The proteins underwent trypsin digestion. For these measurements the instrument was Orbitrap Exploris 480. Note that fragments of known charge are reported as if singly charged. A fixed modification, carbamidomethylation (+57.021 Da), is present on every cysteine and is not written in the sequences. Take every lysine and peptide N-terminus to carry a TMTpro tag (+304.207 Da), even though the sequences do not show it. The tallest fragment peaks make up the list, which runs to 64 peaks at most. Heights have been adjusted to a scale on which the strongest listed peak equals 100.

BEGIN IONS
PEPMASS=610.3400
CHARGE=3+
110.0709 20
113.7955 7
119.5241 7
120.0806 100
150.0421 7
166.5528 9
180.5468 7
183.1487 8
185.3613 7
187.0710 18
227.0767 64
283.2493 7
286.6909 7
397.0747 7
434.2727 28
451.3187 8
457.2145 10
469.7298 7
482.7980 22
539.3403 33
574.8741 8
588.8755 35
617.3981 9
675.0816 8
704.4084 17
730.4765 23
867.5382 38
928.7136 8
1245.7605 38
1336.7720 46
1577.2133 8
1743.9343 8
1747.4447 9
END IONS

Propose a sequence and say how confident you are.
AIQLHPLVCAAFNA (99%)

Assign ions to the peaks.
imm H 110.0709 | imm F 120.0806 | y2-NH3 187.0710 | b5²⁺ 434.2727 | b6²⁺ 482.7980 | b7²⁺ 539.3403 | b8²⁺ 588.8755 | b3 617.3981 | b10²⁺ 704.4084 | b4 730.4765 | b5 867.5382 | b9 1336.7720

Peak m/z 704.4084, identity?
It is b10²⁺ at m/z 704.4084: the first 10 residues (AIQLHPLVCA), charge 2+.

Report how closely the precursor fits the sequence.
Since the calculated m/z is 610.3403, the error works out to -0.5 ppm.

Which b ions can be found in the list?
b3, b4, b5, b6, b7, b8, b9 and b10.